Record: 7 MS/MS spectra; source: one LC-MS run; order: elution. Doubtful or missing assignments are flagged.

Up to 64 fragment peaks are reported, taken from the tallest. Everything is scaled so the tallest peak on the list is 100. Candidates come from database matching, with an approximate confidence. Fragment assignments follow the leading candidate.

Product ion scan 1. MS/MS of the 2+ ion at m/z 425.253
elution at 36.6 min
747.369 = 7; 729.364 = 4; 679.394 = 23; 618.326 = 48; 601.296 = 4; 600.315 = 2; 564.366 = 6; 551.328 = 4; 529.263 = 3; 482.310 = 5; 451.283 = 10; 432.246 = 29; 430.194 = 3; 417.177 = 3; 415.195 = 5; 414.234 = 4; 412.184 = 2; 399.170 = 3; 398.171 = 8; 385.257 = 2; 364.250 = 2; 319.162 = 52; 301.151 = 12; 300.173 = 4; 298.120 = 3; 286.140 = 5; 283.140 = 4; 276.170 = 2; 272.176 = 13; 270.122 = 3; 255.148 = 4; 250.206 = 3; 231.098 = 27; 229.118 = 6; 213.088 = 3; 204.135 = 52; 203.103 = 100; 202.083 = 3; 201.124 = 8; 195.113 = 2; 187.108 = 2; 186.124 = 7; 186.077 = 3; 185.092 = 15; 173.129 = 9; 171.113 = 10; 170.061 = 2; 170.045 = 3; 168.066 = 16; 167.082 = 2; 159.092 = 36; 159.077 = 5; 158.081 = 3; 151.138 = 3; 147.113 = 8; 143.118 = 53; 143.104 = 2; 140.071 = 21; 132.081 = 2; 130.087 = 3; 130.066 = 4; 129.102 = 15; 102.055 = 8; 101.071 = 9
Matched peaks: a2 (143.118) | y1 (151.138) | b2 (171.113) | y2 (250.206) | b3 (286.140) | y3 (364.250) | y4 (451.283) | y5 (564.366) | y6 (679.394)
Likeliest peptide: GLDISNVK[+4.0251]
Certainty: 0.80

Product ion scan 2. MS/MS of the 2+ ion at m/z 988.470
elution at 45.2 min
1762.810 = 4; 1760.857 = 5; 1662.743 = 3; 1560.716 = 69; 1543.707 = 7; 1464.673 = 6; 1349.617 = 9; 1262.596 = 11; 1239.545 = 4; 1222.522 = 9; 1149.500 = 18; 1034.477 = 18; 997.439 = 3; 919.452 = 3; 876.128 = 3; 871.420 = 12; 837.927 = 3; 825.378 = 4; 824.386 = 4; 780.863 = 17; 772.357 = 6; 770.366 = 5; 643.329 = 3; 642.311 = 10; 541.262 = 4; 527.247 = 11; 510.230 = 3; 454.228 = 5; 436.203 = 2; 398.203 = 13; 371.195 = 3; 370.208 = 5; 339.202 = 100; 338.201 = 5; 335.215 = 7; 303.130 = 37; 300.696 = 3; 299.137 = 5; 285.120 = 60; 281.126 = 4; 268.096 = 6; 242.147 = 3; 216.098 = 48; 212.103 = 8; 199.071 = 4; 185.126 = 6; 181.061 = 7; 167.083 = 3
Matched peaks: y1 (185.126) | b2-NH3 (199.071) | internal PN (212.103) | b2 (216.098) | y2 (242.147) | internal PNS-H2O (281.126) | b3-H2O (285.120) | internal PNS (299.137) | b3 (303.130) | y3 (339.202) | b4-H2O (398.203) | y4 (454.228) | internal PNSLD (527.247) | y5 (541.262) | y6 (642.311) | y7 (770.366) | y14-NH3 2+ (772.357) | y14 2+ (780.863) | y8 (871.420) | y9 (1034.477) | y10 (1149.500) | y11 (1262.596) | y12 (1349.617) | y14-NH3 (1543.707) | y14 (1560.716) | y16 (1760.857)
Likeliest peptide: SQSLPNSLDYTQTSDPGR[+10.0083]
Certainty: 0.99

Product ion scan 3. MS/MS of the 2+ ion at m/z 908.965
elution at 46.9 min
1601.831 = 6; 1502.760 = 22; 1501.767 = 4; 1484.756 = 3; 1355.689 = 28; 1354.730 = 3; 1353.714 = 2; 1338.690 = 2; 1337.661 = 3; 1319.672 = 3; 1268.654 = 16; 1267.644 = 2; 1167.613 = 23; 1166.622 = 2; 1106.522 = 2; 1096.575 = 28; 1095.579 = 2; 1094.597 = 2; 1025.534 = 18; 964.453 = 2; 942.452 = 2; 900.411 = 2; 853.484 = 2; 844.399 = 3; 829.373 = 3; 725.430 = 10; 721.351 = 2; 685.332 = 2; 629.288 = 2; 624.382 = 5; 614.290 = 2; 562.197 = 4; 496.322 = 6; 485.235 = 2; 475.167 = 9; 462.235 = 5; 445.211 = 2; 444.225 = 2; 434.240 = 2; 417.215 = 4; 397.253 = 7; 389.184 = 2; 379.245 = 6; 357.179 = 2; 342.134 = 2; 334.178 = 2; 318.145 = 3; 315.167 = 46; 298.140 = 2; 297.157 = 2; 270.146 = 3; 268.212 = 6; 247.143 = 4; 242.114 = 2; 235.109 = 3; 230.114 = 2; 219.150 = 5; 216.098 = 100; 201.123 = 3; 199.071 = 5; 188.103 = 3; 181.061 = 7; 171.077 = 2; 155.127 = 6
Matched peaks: y1 (155.127) | a2 (188.103) | b2-NH3 (199.071) | b2 (216.098) | internal VF-CO (219.150) | internal QT (230.114) | internal FS (235.109) | internal VF (247.143) | y2 (268.212) | b3-H2O (297.157) | b3-NH3 (298.140) | b3 (315.167) | internal VFS (334.178) | internal QVE (357.179) | y3-H2O (379.245) | y3 (397.253) | a4 (434.240) | b4-H2O (444.225) | b4-NH3 (445.211) | b4 (462.235) | y4 (496.322) | y5 (624.382) | b7 (721.351) | y6 (725.430) | y7 (853.484) | y9 (1025.534) | y10 (1096.575) | y11 (1167.613) | y12 (1268.654) | y13 (1355.689) | y14-H2O (1484.756) | y14 (1502.760) | y15 (1601.831)
Likeliest peptide: SQVFSTAADGQTQVEIK[+8.0142]
Certainty: 0.99

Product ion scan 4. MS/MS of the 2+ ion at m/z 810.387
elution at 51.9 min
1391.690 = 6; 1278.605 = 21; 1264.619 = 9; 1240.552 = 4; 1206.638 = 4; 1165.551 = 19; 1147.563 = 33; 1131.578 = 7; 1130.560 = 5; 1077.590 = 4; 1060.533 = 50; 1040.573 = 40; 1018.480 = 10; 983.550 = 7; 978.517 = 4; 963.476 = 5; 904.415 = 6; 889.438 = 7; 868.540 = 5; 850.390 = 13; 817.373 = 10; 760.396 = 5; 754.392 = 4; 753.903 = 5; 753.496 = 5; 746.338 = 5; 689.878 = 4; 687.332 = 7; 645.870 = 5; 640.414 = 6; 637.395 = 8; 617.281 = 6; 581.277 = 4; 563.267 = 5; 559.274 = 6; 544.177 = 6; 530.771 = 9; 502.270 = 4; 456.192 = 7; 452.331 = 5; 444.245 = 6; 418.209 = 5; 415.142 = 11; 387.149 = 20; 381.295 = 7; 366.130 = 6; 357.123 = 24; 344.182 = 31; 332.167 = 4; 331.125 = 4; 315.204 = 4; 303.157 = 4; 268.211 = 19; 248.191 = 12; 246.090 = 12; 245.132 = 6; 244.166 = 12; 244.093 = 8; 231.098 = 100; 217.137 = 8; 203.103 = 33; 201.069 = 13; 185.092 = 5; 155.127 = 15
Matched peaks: nothing assigned
Likeliest peptide: unidentified

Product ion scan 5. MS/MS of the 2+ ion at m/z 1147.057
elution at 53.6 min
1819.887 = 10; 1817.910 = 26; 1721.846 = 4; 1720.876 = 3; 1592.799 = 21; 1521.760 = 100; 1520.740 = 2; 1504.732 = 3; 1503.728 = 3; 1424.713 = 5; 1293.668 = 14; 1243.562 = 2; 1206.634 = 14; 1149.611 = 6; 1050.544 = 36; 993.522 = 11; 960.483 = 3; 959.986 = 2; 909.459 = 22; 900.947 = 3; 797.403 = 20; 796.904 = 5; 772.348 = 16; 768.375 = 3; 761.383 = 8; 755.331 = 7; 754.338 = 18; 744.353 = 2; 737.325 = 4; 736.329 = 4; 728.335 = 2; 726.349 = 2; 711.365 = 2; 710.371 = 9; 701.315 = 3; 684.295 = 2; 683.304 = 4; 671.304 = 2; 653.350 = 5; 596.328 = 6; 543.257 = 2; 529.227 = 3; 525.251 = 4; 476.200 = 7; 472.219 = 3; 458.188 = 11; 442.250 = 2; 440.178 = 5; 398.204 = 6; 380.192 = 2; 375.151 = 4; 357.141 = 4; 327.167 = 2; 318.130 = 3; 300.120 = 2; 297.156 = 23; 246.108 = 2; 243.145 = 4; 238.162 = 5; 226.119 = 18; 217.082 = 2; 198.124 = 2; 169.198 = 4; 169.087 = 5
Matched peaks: internal PQ-CO (198.124) | internal SE (217.082) | internal PQ (226.119) | y2 (238.162) | b3 (246.108) | internal PQA (297.156) | internal SET-H2O (300.120) | internal SET (318.130) | internal TPQ (327.167) | b4-H2O (357.141) | b4 (375.151) | internal TPQA (398.204) | y4 (442.250) | b5-H2O (458.188) | b5 (476.200) | internal PQAPM (525.251) | y6 (596.328) | y7 (653.350) | b7-H2O (683.304) | b7 (701.315) | y8 (710.371) | a8 (744.353) | b8-H2O (754.338) | b8-NH3 (755.331) | y17 2+ (761.383) | b8 (772.348) | y18 2+ (796.904) | y9 (797.403) | y20-NH3 2+ (900.947) | y20 2+ (909.459) | y21 2+ (959.986) | y21 2+ iso1 (960.483) | y11 (993.522) | y12 (1050.544) | y13 (1149.611) | y14 (1206.634) | b13 (1243.562) | y15 (1293.668) | y16 (1424.713) | y17-NH3 (1504.732) | y17 (1521.760) | y18 (1592.799) | y19 (1720.876) | y20 (1817.910)
Likeliest peptide: TGSETPQAPMSGVGPVSGGPGGFGR[+6.0201]
Certainty: 0.99

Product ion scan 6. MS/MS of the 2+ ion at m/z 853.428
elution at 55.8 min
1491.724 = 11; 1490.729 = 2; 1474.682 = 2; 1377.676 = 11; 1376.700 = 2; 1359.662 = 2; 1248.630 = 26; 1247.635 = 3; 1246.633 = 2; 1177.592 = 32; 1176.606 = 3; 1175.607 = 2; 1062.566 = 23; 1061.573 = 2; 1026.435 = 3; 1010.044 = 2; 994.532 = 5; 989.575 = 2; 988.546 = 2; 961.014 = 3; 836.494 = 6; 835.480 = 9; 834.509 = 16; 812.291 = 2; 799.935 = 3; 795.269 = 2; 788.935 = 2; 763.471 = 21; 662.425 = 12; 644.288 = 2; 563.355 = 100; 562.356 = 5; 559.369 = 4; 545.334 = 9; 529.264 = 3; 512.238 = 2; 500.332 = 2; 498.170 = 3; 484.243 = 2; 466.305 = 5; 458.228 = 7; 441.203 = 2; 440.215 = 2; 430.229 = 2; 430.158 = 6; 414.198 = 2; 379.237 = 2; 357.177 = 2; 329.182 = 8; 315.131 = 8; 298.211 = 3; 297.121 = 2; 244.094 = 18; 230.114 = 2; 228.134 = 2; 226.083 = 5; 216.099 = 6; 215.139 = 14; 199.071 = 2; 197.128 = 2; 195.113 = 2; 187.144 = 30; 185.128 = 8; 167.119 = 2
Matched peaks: internal PP-CO (167.119) | y1 (185.128) | a2 (187.144) | internal PP (195.113) | b2-H2O (197.128) | b2 (215.139) | internal NE-CO (216.099) | internal NE-H2O (226.083) | internal LN (228.134) | internal NE (244.094) | internal NEA-H2O (297.121) | y2 (298.211) | internal NEA (315.131) | b3 (329.182) | internal LNE (357.177) | internal PPAI (379.237) | internal NEAD (430.158) | a4 (430.229) | b4-H2O (440.215) | b4-NH3 (441.203) | b4 (458.228) | y4 (466.305) | b5-NH3 (512.238) | b5 (529.264) | y5 (563.355) | b6 (644.288) | y6 (662.425) | y7 (763.471) | y8 (834.509) | y9 (1062.566) | y10 (1177.592) | y11 (1248.630) | y12-H2O (1359.662) | y12 (1377.676) | y13-NH3 (1474.682) | y13 (1491.724)
Likeliest peptide: TLNEADC[+125.0477]ATVPPAIR[+10.0083]
Certainty: 0.90

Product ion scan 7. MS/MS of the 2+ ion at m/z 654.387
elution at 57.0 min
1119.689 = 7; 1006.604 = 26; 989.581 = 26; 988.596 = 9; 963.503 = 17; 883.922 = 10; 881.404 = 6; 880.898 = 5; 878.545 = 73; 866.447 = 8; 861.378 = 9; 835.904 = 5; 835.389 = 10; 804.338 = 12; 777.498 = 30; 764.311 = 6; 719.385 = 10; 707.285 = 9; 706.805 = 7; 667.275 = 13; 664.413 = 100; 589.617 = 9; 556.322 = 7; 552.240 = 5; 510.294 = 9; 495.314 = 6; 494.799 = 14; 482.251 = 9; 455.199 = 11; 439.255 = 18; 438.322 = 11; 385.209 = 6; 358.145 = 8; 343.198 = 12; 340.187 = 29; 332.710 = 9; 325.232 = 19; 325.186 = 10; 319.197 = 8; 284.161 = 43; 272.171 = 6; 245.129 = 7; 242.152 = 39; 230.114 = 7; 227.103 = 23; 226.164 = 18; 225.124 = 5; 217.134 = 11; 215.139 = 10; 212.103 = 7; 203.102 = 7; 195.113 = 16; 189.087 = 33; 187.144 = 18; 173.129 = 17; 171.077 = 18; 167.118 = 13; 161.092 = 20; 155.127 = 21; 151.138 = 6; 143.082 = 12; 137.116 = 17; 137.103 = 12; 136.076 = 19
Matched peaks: y1-H2O (137.116) | y1 (155.127) | a2 (161.092) | b2-H2O (171.077) | internal TL-CO (187.144) | b2 (189.087) | internal QT-H2O (212.103) | internal TL (215.139) | y2 (226.164) | internal PE (227.103) | internal QT (230.114) | internal LQ (242.152) | b3-H2O (284.161) | internal TLQ-H2O (325.186) | y3 (325.232) | y6 2+ (332.710) | internal LPE (340.187) | internal TLQ (343.198) | internal PEIV (439.255) | y9-H2O 2+ (494.799) | internal PEIVA (510.294) | y6 (664.413) | y7 (777.498) | y8 (878.545) | y9-H2O (988.596) | y9-NH3 (989.581) | y9 (1006.604) | y10 (1119.689)
Likeliest peptide: STLQTLPEIVAK[+8.0142]
Certainty: 0.99

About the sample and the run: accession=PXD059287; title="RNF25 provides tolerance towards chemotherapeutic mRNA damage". Taxonomy: Homo sapiens. SILAC HAP1 lysates (RIPA, 500 mM NaCl, sonication) pooled 1:1:1, acetone precipitated, trypsin digested; diGly antibody or TiO2 enrichment, SCX fractionation, StageTips; nanoLC C18 55 cm, DDA top15 HCD on Orbitrap. Recorded for this sample: strain: HAP1; material: cells; dose: 5 µM; time: 4 hours; extract: diGly (ubiquitin remnant) peptide enrichment. For digestion, trypsin was used. The instrument was Q Exactive Plus, and the fragmentation method was HCD.